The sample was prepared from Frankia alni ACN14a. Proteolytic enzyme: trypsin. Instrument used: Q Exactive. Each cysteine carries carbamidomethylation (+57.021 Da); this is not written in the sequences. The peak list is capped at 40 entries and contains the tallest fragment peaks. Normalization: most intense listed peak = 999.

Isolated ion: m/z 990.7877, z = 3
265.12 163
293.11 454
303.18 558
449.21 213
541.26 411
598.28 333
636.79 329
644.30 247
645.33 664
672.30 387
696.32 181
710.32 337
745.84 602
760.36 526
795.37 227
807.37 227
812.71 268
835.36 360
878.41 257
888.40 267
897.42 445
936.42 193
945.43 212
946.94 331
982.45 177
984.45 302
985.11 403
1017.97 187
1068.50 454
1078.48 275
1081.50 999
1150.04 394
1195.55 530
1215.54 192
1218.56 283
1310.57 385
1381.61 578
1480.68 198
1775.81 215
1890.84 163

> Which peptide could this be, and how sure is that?
YELEHYTAAHGFAVADNPSHDAAAEQR (0.99)

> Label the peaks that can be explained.
y10 (1081.50), y6 (645.33), b13²⁺ (745.84), y13 (1381.61), y2 (303.18), y11 (1195.55), y7 (760.36), b2 (293.11), y21²⁺ (1068.50), y8 (897.42), y10²⁺ (541.26), parent-NH3³⁺ (985.11), y22²⁺ (1150.04), b5 (672.30), y12 (1310.57), b6 (835.36), b12²⁺ (710.32), y11²⁺ (598.28), y18²⁺ (946.94), b11²⁺ (636.79), y9 (984.45), y23²⁺ (1218.56), b9 (1078.48), b16²⁺ (888.40), y17²⁺ (878.41), a5 (644.30), b14²⁺ (795.37), a6 (807.37), b16 (1775.81), y8²⁺ (449.21), b17²⁺ (945.43), y14 (1480.68), b7 (936.42), b10 (1215.54), y20²⁺ (1017.97), y19²⁺ (982.45), a2 (265.12)

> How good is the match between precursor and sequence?
The calculated m/z comes out at 990.7849, for an error of +2.8 ppm.

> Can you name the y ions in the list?
y2, y6, y7, y8, y9, y10, y11, y12, y13, y14, y17, y18, y19, y20, y21, y22 and y23.

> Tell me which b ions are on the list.
b2, b5, b6, b7, b9, b10, b11, b12, b13, b14, b16 and b17.

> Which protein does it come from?
Carboxymethylenebutenolidase (FRAAL0697, Q0RST8), residues 207 to 233.